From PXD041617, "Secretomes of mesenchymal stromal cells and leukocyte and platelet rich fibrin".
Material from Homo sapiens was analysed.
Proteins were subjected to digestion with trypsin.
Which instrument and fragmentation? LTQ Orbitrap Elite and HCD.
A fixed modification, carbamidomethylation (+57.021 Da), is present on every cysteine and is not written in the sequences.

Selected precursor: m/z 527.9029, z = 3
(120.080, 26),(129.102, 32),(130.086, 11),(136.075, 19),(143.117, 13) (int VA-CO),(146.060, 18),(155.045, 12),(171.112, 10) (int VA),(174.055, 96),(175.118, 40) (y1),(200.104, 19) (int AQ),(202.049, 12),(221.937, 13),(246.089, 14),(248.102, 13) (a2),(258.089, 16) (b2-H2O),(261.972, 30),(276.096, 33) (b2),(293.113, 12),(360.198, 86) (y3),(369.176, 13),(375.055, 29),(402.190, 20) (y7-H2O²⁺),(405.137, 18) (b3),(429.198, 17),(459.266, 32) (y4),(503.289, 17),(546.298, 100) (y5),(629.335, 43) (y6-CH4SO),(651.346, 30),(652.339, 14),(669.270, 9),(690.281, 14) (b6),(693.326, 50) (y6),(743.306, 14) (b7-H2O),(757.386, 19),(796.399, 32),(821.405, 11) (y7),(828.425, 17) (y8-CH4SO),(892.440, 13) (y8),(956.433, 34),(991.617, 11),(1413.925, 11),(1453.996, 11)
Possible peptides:
#1 GW(+31.99)EEGVAQM(+15.99)SVGQR: 90%
Mods: dioxidation on W2 and oxidation on M9
Formula: C64H100N20O25S
Theoretical neutral mass: 1580.6889 Da
Matched intensity: 51%
Bond coverage: 9 of 13
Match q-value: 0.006
Taxon: Homo sapiens
Neutral mass: 1580.687 Da